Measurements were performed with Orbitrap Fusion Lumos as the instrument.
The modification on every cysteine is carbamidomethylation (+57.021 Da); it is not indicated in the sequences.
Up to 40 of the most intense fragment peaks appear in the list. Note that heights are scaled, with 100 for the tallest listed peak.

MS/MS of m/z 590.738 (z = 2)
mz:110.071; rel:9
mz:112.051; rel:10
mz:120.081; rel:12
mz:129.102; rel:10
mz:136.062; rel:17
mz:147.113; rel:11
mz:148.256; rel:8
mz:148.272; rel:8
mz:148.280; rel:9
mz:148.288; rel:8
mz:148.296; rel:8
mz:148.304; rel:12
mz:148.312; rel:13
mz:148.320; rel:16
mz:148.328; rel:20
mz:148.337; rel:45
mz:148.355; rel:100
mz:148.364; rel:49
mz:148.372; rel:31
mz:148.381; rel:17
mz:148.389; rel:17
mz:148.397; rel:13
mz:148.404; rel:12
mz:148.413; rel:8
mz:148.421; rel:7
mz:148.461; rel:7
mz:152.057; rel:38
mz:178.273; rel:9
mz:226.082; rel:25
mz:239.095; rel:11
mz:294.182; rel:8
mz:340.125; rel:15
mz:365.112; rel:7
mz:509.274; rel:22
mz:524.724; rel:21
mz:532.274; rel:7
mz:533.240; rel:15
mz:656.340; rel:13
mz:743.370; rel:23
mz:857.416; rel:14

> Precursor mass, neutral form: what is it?
The calculation (m/z − 1.00728) × 2 returns 1179.461 Da.

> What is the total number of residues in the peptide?
It contains 9 residues.

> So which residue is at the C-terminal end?
Lysine (K).

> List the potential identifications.
[+42.0106]-S[+79.9663]NNSFTNFK
ID confidence: 99%
Other contenders: none close

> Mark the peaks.
y1+ at 147.11 | y2+ at 294.18 | y4+ at 509.27 | y5+ at 656.34 | y6+ at 743.37 | y7+ at 857.42 | y1-H2O+ at 129.10 | b2-H3PO4+ at 226.08 | b3-H3PO4+ at 340.13 | F immonium at 120.08

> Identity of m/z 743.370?
At m/z 743.370 the ion is y6+, which denotes the last 6 residues (SFTNFK), charge 1+.